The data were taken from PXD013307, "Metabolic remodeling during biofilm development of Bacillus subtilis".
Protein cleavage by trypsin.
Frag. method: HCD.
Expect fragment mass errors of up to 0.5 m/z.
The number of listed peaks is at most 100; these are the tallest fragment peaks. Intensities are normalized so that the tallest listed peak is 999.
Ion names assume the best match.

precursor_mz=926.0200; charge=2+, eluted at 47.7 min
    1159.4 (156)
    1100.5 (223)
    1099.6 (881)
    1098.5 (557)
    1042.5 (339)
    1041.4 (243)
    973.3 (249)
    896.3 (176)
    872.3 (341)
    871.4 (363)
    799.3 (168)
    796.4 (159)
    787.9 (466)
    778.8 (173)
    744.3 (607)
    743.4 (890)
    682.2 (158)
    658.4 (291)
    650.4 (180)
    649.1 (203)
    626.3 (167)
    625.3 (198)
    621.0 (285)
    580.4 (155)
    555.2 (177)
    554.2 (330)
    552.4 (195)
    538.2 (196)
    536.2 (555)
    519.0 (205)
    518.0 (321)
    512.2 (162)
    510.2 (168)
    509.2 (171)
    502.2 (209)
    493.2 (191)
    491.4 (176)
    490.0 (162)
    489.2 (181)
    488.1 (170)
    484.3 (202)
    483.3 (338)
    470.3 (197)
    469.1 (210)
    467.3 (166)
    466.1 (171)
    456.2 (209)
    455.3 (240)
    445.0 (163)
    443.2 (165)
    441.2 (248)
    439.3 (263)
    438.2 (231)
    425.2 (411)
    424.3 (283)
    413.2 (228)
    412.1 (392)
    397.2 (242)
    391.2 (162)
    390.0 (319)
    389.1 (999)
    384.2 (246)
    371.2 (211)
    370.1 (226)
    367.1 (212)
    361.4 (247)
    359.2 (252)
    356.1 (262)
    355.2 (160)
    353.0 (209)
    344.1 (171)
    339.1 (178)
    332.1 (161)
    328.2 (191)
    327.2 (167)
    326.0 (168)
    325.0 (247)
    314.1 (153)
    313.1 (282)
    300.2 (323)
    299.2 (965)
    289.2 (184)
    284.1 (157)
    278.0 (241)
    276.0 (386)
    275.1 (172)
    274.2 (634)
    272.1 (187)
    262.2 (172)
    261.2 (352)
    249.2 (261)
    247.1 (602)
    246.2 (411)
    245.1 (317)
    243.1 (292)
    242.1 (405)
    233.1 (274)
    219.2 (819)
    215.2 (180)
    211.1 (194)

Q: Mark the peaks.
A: 359.2 (y3 +AIR); 743.4 (y7); 871.4 (y8 +Q); 1041.4 (y10 +GI); 1098.5 (y11 +G); 299.2 (b3 +GLQ); 412.1 (b4 +L); 483.3 (b5 +A); 554.2 (b6 +A); 625.3 (b7 +A); 441.2 (y4-NH3); 536.2 (b6-H2O); 384.2 (a4); 455.3 (a5)

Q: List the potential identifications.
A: GLQLAAAQGGIQPGMVAIR (prob. 99%)

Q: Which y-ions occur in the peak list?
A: y3, y7, y8, y10 and y11.

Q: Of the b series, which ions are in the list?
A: b3, b4, b5, b6 and b7.

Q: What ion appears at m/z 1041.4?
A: Ion: y10. m/z: 1041.4. Corresponds to the last 10 residues (GIQPGMVAIR), charge 1+.

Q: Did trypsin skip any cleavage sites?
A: None were missed.